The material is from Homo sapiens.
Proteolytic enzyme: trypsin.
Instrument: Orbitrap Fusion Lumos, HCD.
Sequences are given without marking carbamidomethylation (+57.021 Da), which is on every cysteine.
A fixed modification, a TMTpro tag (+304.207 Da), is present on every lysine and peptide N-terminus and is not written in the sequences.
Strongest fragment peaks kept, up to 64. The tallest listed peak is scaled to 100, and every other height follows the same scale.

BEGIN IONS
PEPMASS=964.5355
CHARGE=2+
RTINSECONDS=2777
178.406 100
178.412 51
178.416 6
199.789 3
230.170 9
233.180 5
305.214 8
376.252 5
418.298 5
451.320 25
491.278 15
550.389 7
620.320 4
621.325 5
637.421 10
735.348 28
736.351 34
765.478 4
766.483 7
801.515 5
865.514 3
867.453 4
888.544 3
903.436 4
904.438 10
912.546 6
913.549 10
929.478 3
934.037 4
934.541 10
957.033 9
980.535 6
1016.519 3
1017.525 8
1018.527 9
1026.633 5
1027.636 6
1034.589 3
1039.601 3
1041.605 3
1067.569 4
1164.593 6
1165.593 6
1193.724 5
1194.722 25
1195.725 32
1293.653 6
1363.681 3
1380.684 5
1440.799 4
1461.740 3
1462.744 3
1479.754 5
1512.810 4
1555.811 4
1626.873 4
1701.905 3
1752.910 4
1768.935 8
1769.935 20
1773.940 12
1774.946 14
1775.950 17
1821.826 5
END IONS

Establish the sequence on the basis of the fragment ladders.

The precursor has m/z 964.5355 and charge 2+, which gives a neutral mass of 1927.056 Da.

y fragments, read from the C-terminus, starting with one water and one proton (19.018):
y1 451.320: +432.302 = K(+304.21)
y2 550.389: +99.069 = V
y3 637.421: +87.032 = S
y4 765.478: +128.057 = Q
y5 912.546: +147.068 = F
y 1193.724: +281.178 = unidentified residues
MH+ minus the last y ion: 734.34 = unidentified residues

b ions, from the N-terminus, starting at a proton (1.007):
b1 376.252: +375.245 = A with the terminal +304.21
b2 491.278: +115.026 = D
b3 620.320: +129.042 = E
b4 735.348: +115.028 = D
b6 903.436: +168.088 = possibly A + P
b7 1016.519: +113.083 = L/I

So far the sequence reads ADED[gap 168.088]LFQSVK, with masses in place of the unread parts. L is written for L/I.

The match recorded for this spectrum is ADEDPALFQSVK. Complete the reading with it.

- PA: calculated 168.090, observed 168.088
Whole peptide: calculated 1927.055 Da, measured 1927.056.

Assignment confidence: 99%
Labelled peaks: 305.214: whole tag, 376.252: b1, 451.320: y1, 491.278: b2, 550.389: y2, 620.320: b3, 637.421: y3, 735.348: b4, 765.478: y4, 903.436: b6, 912.546: y5, 1016.519: b7, 1193.724: y8